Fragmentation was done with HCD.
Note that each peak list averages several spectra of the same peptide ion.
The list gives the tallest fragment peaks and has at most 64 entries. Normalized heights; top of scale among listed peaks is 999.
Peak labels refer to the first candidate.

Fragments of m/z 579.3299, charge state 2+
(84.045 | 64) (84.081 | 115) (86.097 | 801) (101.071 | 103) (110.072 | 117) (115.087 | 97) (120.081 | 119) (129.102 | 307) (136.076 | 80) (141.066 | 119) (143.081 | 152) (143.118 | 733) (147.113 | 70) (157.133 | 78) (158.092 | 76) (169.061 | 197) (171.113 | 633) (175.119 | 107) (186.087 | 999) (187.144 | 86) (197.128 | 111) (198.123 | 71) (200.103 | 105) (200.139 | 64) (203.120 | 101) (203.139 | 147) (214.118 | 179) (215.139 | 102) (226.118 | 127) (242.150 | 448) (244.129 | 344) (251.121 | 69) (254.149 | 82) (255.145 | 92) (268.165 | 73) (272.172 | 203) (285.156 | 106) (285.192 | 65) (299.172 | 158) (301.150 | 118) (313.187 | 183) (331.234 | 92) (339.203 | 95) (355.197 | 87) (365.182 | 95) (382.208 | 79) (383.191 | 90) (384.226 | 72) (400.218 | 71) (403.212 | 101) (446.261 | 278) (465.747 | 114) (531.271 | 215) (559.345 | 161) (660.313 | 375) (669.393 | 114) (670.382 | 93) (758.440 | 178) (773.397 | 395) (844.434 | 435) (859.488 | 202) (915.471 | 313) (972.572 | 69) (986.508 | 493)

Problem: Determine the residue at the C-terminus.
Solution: That is alanine (A).

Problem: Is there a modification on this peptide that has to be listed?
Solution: Yes. What should be reported: deamidation on N8.

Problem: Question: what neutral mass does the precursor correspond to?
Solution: 1156.645 Da, i.e. (m/z − 1.00728) × 2.

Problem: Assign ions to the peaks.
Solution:
* 186.09 = b2+
* 86.10 = L/I immonium
* 446.26 = y4+
* 859.49 = y8+
* 169.06 = b2-NH3+
* 313.19 = int. AQI
* 758.44 = y7+
* 559.35 = y5+
* 299.17 = b3+
* 203.14 = y2+
* 301.15 = int. TAQ
* 84.08 = K-NH3 immonium
* 101.07 = Q immonium
* 670.38 = y6-NH3+
* 331.23 = y3+
* 383.19 = b4-NH3+
* 382.21 = b4-H2O+
* 158.09 = a2+
* 400.22 = b4+
* 972.57 = y9+
* 84.05 = Q-NH3 immonium

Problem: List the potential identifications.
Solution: ANLTAQIN[Deamidated]KLA, probability 99%

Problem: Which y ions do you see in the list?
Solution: y2, y3, y4, y5, y7, y8 and y9.

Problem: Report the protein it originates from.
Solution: Small ribosomal subunit protein bS20 (rpsT, P0A7U7), residues 77 to 87.

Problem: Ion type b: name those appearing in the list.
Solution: b2, b3 and b4.

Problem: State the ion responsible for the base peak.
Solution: The identity of the m/z 186.087 peak is b2+: the first 2 residues (AN), charge 1+.